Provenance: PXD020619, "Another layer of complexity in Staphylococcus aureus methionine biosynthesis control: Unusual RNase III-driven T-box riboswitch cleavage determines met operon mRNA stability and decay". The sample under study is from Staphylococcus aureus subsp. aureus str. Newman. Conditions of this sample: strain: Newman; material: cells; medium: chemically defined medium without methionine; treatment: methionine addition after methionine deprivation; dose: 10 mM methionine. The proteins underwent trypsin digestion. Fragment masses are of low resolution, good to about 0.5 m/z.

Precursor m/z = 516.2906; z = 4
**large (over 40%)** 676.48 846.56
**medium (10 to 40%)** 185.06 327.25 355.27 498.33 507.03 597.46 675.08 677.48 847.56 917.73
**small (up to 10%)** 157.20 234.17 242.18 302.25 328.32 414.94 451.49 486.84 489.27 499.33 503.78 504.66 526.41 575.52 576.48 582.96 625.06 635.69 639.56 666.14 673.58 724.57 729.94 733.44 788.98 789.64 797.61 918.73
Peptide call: TTAPDIDNLLK(+8.01)AALDSIFK(+8.01) - low
Observed mass: 2061.133 Da
Annotated peaks:
185.06	b2-H2O
302.25	y2
597.46	y16+++
675.08	y12++
788.98	y14++
846.56	y15++